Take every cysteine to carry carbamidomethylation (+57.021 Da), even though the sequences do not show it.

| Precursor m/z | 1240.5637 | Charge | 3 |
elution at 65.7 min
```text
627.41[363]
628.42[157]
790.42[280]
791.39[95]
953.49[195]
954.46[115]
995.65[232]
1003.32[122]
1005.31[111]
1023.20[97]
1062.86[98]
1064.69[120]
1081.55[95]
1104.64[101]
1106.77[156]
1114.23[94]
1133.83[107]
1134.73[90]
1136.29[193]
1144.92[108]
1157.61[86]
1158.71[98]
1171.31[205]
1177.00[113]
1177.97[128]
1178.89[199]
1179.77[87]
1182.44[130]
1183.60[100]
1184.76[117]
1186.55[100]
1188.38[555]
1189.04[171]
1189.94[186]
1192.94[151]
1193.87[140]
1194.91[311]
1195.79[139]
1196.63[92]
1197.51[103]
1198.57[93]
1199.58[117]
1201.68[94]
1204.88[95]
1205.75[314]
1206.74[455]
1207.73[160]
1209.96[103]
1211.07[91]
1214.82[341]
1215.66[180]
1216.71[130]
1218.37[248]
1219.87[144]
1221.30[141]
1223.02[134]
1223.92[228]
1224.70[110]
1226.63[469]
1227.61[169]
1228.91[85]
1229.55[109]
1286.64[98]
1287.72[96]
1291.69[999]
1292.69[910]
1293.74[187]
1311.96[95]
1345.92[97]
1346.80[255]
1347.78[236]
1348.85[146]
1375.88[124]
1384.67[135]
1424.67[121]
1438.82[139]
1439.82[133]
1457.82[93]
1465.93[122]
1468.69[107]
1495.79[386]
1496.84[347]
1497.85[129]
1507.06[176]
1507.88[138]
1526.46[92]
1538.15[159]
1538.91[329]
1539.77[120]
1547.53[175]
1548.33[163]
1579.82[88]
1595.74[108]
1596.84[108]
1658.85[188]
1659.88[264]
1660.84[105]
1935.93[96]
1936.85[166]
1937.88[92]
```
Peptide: [+43.0058]-DEDKDKVGNIEYFGMGGYYGFPLQYYPYYGK, very low; DEDKDK[+43.0058]VGNIEYFGMGGYYGFPLQYYPYYGK, very low; DEDK[+43.0058]DKVGNIEYFGMGGYYGFPLQYYPYYGK, very low
The fragments leave the site open.
Labelled peaks (top candidate): 627.41 [y5] | 628.42 [y5 M+1] | 790.42 [y6] | 791.39 [y6 M+1] | 953.49 [y7] | 954.46 [y7 M+1] | 1062.86 [y18^2] | 1081.55 [y8] | 1136.29 [y19^2] | 1157.61 [b10] | 1188.38 [y30^3] | 1214.82 [b21^2] | 1286.64 [b11] | 1287.72 [b11 M+1] | 1291.69 [y10] | 1292.69 [y10 M+1] | 1438.82 [y11] | 1439.82 [y11 M+1] | 1465.93 [b25^2] | 1495.79 [y12] | 1496.84 [y12 M+1] | 1547.53 [b26^2] | 1658.85 [y13] | 1935.93 [y16]

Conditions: Sample: Mus musculus. Protease: trypsin. The measurements used Orbitrap Fusion ETD as the mass spectrometer and CID for fragmentation. Fragment m/z values are accurate only to about 0.5.